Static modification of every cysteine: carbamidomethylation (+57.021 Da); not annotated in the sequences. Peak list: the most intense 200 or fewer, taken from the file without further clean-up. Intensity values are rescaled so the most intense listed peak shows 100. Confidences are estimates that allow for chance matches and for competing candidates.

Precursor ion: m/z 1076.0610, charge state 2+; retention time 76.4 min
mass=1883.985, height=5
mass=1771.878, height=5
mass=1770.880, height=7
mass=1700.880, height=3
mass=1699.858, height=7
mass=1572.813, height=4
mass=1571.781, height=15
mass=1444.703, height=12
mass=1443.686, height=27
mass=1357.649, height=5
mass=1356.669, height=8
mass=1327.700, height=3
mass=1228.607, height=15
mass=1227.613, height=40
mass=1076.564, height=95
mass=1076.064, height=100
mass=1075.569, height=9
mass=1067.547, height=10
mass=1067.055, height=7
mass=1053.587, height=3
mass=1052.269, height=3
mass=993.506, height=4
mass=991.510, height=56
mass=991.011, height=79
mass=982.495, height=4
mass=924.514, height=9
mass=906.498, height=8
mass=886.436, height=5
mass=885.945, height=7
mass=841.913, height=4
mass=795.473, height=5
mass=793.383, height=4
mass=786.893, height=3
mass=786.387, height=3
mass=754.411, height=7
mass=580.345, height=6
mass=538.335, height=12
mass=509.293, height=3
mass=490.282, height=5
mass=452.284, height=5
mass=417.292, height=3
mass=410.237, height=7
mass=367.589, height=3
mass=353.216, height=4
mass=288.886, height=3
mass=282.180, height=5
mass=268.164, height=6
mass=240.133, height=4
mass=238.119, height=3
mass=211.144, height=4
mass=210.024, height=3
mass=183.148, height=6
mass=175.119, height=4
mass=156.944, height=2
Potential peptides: {"AVPIAQKSEPHSLSSEALMR": "99%"}
Modified residues: none; Monoisotopic mass: 2150.1154 Da; Precursor error: -3.7 ppm; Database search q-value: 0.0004; Precursor neutral mass: 2150.107 Da; Order not shown by the fragments: A1-V2, P10-H11, S12-L13, S14-E16, A17-M19
Ion assignments: y1 (175.119), y4 (490.282), y7 (793.383), y9 (993.506), y11 (1227.613), y12 (1356.669), y13 (1443.686), y14 (1571.781), y14++ (786.387), y15 (1699.858), y16 (1770.880), y16++ (885.945), y17 (1883.985), y18++ (991.011), b3 (268.164), b5 (452.284), b6 (580.345), b8 (795.473), b9 (924.514), y15-NH3++ (841.913), y18-NH3++ (982.495), b9-H2O (906.498), parent-H2O++ (1067.055), parent-NH3++ (1067.547), parent++ (1076.064), int. PI-CO (183.148), int. PI (211.144), int. PIA (282.180), int. PIAQ (410.237), int. PIAQK (538.335), y14++ isotope (786.893), y18++ isotope (991.510), parent++ isotope (1076.564), y11 isotope (1228.607), y16 isotope (1771.878)

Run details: The study's record names Homo sapiens and Mus musculus. Digestion enzyme: trypsin. Instrument used: Q Exactive.